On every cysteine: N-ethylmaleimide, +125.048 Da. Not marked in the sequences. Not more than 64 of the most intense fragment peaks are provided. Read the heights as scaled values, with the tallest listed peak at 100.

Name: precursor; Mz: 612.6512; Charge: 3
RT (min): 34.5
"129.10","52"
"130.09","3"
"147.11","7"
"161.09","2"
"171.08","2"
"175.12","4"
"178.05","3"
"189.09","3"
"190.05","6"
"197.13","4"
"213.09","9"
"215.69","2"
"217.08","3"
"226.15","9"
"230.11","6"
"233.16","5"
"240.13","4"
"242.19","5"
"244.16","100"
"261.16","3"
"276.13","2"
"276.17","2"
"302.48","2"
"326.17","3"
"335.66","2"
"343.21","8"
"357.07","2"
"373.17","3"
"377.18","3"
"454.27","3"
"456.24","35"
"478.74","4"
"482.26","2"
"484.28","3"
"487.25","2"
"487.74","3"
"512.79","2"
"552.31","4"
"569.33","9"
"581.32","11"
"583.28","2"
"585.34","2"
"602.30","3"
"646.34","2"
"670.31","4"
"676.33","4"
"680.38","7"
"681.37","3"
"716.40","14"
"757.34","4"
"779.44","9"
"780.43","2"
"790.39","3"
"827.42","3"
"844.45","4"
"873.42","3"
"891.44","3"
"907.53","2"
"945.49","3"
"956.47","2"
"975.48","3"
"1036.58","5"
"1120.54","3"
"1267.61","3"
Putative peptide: IKSESTSGTTQFIPDPK
Estimated confidence: 0.99
Runners-up: none
Monoisotopic mass: 1834.9313 Da | Error: +0.3 ppm | Matched intensity: 72% | Bond coverage: 10 of 16 | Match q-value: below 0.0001 | Observed mass: 1834.932 Da | Order taken from the database: I1-K2, S3-T6, S7-G8, P14-D15
Peak annotations:
y1-H2O 129.10
y1-NH3 130.09
y1 147.11
ST-CO internal 161.09
ST-H2O internal 171.08
ST internal 189.09
PD internal 213.09
SE internal 217.08
y2-H2O 226.15
TQ internal 230.11
FI-CO internal 233.16
b2 242.19
y2 244.16
FI internal 261.16
QF internal 276.13
y5-H2O^2 276.17
IPD internal 326.17
TQF internal 377.18
y4 456.24
b10-H2O^2 487.74
y5-NH3 552.31
y5 569.33
b6 646.34
y6 716.40
b8 790.39
y7-NH3 827.42
y7 844.45
b9-H2O 873.42
b9 891.44
y8 945.49
b11 1120.54
b12 1267.61

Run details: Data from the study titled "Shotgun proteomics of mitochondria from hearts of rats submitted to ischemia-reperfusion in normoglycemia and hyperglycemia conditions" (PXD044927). The sample originates from Rattus norvegicus. Study of how hyperglycemia affects heart sensitivity to ischemia-reperfusion. Isolated rat hearts were perfused ex vivo with normoglycemic or hyperglycemic Krebs-Henseleit buffer and submitted to ischemia-reperfusion, and cardiac mitochondria were analysed by label-free shotgun proteomics. Conditions of this sample: material: cardiac mitochondria; treatment: ex vivo ischemia-reperfusion; medium: hyperglycemic Krebs-Henseleit buffer. Proteins were cut into peptides with trypsin. The mass spectrometer was Q Exactive HF.